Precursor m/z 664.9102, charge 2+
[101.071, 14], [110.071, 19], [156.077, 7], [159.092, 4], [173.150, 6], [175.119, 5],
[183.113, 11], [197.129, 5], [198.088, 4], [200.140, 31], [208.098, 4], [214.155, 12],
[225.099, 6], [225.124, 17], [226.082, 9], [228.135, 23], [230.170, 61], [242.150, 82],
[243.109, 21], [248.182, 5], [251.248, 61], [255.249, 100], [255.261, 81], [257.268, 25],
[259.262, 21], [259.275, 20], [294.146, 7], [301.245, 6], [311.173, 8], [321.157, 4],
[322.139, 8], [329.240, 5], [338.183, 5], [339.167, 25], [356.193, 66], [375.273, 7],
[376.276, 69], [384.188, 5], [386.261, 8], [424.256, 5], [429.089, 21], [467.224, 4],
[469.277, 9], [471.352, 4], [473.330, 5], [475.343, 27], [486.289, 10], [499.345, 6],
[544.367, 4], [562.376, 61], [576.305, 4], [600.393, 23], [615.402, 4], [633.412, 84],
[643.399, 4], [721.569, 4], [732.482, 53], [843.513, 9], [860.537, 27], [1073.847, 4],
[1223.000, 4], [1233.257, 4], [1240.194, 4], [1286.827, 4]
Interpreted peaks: 376.28 = y1 +K(tmt), 475.34 = y2 +V, 562.38 = y3 +S, 633.41 = y4 +A, 732.48 = y5 +V, 860.54 = y6 +Q, 242.15 = b2 +LQ, 356.19 = b3 +N, 469.28 = b4 +L, 544.37 = y3-H2O, 615.40 = y4-H2O, 843.51 = y6-NH3, 225.12 = b2-NH3, 338.18 = b3-H2O, 339.17 = b3-NH3, 214.16 = a2, 200.14 = internal-NL-CO, 228.14 = internal-NL, 243.11 = internal-QN, 101.07 = Q immonium, 230.17 = intact tag
Suggested sequence: LQNLQVASVK(tmt) - very high, 99%
Modifications: a TMT 6/10/11-plex tag on K10; Chemical formula: C56[13C]4H106N15[15N]O17; Mass error: +2.4 ppm; Bond coverage: 8 of 9; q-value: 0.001; Precursor neutral mass: 1327.806 Da

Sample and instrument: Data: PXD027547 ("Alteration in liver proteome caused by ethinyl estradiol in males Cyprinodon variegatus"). Organism: Cyprinodon variegatus. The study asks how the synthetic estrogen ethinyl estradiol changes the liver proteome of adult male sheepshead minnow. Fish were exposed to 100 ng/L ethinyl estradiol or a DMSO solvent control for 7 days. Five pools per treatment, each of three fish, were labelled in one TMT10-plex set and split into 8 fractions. Conditions of this sample: run type: fraction series; material: liver; sex: male; TMT mix: 5 ethinyl estradiol 100 ng/L pools and 5 solvent control (DMSO) pools; time: 7 days exposure. Proteins were proteolysed with trypsin. The instrument used was LTQ Orbitrap Elite.